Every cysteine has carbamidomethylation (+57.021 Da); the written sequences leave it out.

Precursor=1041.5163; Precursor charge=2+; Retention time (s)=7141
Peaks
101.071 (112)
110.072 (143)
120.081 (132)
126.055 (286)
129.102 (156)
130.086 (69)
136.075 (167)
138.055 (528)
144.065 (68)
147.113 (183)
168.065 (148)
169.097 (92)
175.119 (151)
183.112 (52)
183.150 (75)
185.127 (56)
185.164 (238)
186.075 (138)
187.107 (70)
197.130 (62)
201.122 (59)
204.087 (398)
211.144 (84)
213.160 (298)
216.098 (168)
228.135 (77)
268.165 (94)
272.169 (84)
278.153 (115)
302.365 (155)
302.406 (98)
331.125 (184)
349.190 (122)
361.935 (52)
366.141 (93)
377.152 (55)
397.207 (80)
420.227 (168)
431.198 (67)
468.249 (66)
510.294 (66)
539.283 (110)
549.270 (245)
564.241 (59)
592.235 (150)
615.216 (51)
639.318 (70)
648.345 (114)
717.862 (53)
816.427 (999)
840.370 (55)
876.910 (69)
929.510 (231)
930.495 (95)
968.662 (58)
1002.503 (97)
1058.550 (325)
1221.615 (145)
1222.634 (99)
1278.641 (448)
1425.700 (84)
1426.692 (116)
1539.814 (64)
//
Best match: LVSQDNFGYELPAVEAAMK, firm
Chemical formula: C93H144N22O30S | Monoisotopic mass: 2081.0139 Da | Bonds covered: 12 of 18 | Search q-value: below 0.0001 | Stretches of unproven order: L1-V2, S3-N6, P12-V14
Identified fragments: 101.071 (Q immonium); 120.081 (F immonium); 129.102 (y1-H2O); 130.086 (y1-NH3); 136.075 (Y immonium); 147.113 (y1); 169.097 (internal PA); 183.150 (internal LP-CO); 185.164 (a2); 187.107 (internal VS); 211.144 (internal LP); 213.160 (b2); 216.098 (internal SQ); 268.165 (internal PAV); 278.153 (y2); 331.125 (internal SQD); 349.190 (y3); 397.207 (internal PAVE); 420.227 (y4); 468.249 (internal PAVEA); 539.283 (internal PAVEAA); 549.270 (y5); 816.427 (y8); 929.510 (y9); 1058.550 (y10); 1221.615 (y11); 1222.634 (y11 M+1); 1278.641 (y12); 1425.700 (y13); 1426.692 (y13 M+1)

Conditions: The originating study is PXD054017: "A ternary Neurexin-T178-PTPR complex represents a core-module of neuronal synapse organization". The study covers Mus musculus and Rattus norvegicus. Sample details: material: brain membrane fraction; treatment: none (input membranes); method: Q Exactive HF-X, HCD top25. The proteins had been digested by trypsin. Fragmentation | HCD.